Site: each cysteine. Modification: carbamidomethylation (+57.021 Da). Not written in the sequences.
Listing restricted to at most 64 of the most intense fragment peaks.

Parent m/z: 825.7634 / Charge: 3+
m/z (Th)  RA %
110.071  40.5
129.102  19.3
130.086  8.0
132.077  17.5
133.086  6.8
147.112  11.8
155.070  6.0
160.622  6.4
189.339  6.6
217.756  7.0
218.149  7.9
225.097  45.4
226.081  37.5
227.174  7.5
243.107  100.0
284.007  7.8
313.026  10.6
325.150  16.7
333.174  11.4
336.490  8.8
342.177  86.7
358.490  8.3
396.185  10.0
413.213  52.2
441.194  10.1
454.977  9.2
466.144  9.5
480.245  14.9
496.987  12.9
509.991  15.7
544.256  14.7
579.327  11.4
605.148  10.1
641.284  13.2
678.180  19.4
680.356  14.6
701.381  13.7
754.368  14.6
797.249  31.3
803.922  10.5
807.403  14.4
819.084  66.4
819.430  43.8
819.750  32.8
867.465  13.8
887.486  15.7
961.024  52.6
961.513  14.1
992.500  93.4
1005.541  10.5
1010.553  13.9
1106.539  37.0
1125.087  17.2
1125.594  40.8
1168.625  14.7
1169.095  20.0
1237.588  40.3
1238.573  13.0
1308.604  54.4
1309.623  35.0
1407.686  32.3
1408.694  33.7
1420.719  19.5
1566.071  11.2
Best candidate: RLIGDAAKNQVAMNPTNTVFDAK selected as M+1
Probability: 0.85
Modified residues: none | Elemental formula: C106H176N32O34S | Intensity explained: 39% | Cleavages seen: 10 of 22 | Protein match: Heat shock cognate 71 kDa protein (HSPA8, P11142) | Residues: 49-71 | Organism: Homo sapiens | Neutral mass: 2474.268 Da (M+1 peak) | Order not fixed by the main ion series: R1-Q10, P15-N17, T18-V19
Peaks accounted for:
- y1, 147.112
- y2, 218.149
- y3, 333.174
- y4, 480.245
- y6, 680.356
- y9, 992.500
- y10, 1106.539
- y11, 1237.588
- y12, 1308.604
- y13, 1407.686
- y1-H2O, 129.102
- y1-NH3, 130.086
- precursor-H2O+++, 819.430
- precursor-NH3+++, 819.750
- NQV internal, 342.177
- NQVA internal, 413.213
- y13 13C, 1408.694

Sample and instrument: The sample was taken from Homo sapiens. How were the ions fragmented? By HCD.